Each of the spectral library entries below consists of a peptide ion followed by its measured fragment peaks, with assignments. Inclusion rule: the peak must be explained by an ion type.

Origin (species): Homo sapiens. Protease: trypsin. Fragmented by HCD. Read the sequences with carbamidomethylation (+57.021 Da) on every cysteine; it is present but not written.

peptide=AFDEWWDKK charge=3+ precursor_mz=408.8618
m/z 101.108 (I 1) [immonium K]
m/z 102.055 (I 4) [immonium E]
m/z 120.081 (I 100) [immonium F]
m/z 129.102 (I 20) [y1-18]
m/z 129.594 (I 3) [y2-17^2]
m/z 130.086 (I 7) [y1-17]
m/z 147.113 (I 14) [y1]
m/z 159.092 (I 37) [immonium W]
m/z 191.118 (I 47) [a2]
m/z 217.081 (I 18) [internal DE-28]
m/z 219.112 (I 7) [b2]
m/z 235.107 (I 9) [internal FD-28]
m/z 244.129 (I 5) [internal DK]
m/z 245.076 (I 11) [internal DE]
m/z 257.196 (I 4) [y2-18]
m/z 263.102 (I 12) [internal FD]
m/z 275.207 (I 24) [y2]
m/z 302.112 (I 1) [internal WD]
m/z 345.171 (I 1) [internal WW-28]
m/z 373.167 (I 1) [internal WW]
m/z 381.701 (I 3) [y5^2]
m/z 390.235 (I 11) [y3]
m/z 392.145 (I 5) [internal FDE]
m/z 430.208 (I 2) [internal WDK]
m/z 431.156 (I 6) [internal DEW]
m/z 437.215 (I 8) [y6-18^2]
m/z 446.221 (I 3) [y6^2]
m/z 488.193 (I 3) [internal WWD]
m/z 495.221 (I 1) [y7-17^2]
m/z 503.735 (I 18) [y7^2]
m/z 558.305 (I 1) [y4-18]
m/z 559.292 (I 1) [y4-17]
m/z 576.315 (I 20) [y4]
m/z 577.266 (I 7) [y8^2]
m/z 745.364 (I 1) [y5-17]
m/z 762.393 (I 21) [y5]
m/z 873.423 (I 3) [y6-18]
m/z 891.432 (I 6) [y6]
m/z 1006.459 (I 8) [y7]
Confidence: 0.99

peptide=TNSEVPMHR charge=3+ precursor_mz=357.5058
m/z 102.055 (I 3) [immonium E]
m/z 104.053 (I 1) [immonium M]
m/z 110.072 (I 5) [immonium H]
m/z 112.087 (I 1) [immonium R-17]
m/z 174.088 (I 2) [internal NS-28]
m/z 175.119 (I 12) [y1]
m/z 188.103 (I 2) [a2]
m/z 189.087 (I 8) [internal SE-28]
m/z 198.087 (I 2) [b2-18]
m/z 199.072 (I 4) [b2-17]
m/z 202.082 (I 5) [internal NS]
m/z 216.098 (I 8) [b2]
m/z 217.082 (I 29) [internal SE]
m/z 270.639 (I 32) [y4^2]
m/z 285.118 (I 2) [b3-18]
m/z 286.103 (I 3) [b3-17]
m/z 294.167 (I 1) [y2-18]
m/z 295.152 (I 1) [y2-17]
m/z 298.139 (I 1) [internal SEV-18]
m/z 303.130 (I 1) [b3]
m/z 312.178 (I 15) [y2]
m/z 313.115 (I 3) [internal NSE-18]
m/z 316.150 (I 2) [internal SEV]
m/z 320.175 (I 8) [y5^2]
m/z 331.127 (I 5) [internal NSE]
m/z 375.689 (I 1) [y6-18^2]
m/z 414.161 (I 2) [b4-18]
m/z 415.145 (I 4) [b4-17]
m/z 432.171 (I 3) [b4]
m/z 443.218 (I 13) [y3]
m/z 476.720 (I 3) [y8-17^2]
m/z 513.230 (I 2) [b5-18]
m/z 523.246 (I 4) [y4-17]
m/z 540.272 (I 100) [y4]
m/z 639.341 (I 14) [y5]
m/z 768.383 (I 6) [y6]
Confidence: 0.99

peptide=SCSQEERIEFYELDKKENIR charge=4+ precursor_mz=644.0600
m/z 101.072 (I 21) [immonium Q]
m/z 102.056 (I 34) [immonium E]
m/z 112.087 (I 7) [immonium R-17]
m/z 120.081 (I 69) [immonium F]
m/z 133.043 (I 15) [immonium C(cam)]
m/z 136.076 (I 100) [immonium Y]
m/z 175.119 (I 88) [y1]
m/z 220.075 (I 23) [a2]
m/z 248.070 (I 33) [b2]
m/z 385.729 (I 16) [y6-17^2]
m/z 394.244 (I 38) [y6^2]
m/z 402.245 (I 17) [y3]
m/z 451.757 (I 8) [y7^2]
m/z 508.298 (I 22) [y8^2]
m/z 531.291 (I 37) [y4]
m/z 618.325 (I 18) [y14^3]
m/z 654.357 (I 7) [y10^2]
m/z 659.384 (I 83) [y5]
m/z 661.346 (I 21) [y15^3]
m/z 776.064 (I 38) [y18^3]
m/z 787.482 (I 35) [y6]
m/z 902.513 (I 45) [y7]
m/z 1015.581 (I 20) [y8]
Confidence: 0.99

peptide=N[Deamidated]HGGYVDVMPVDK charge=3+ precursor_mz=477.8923
m/z 110.072 (I 4) [immonium H]
m/z 129.103 (I 12) [y1-18]
m/z 130.087 (I 5) [y1-17]
m/z 136.076 (I 17) [immonium Y]
m/z 147.113 (I 6) [y1]
m/z 169.134 (I 4) [internal PV-28]
m/z 187.108 (I 4) [internal VD-28]
m/z 197.129 (I 4) [internal PV]
m/z 215.104 (I 5) [internal VD]
m/z 225.099 (I 3) [a2]
m/z 262.141 (I 27) [y2]
m/z 312.156 (I 16) [internal PVD]
m/z 361.208 (I 5) [y3]
m/z 440.250 (I 3) [y4-18]
m/z 458.263 (I 100) [y4]
m/z 502.208 (I 5) [a5]
m/z 512.194 (I 4) [b5-18]
m/z 530.202 (I 30) [b5]
m/z 571.294 (I 3) [y5-18]
m/z 589.302 (I 31) [y5]
m/z 629.270 (I 13) [b6]
m/z 688.373 (I 6) [y6]
m/z 726.288 (I 12) [b7-18]
m/z 744.296 (I 50) [b7]
m/z 803.404 (I 17) [y7]
m/z 843.367 (I 18) [b8]
Confidence: 0.99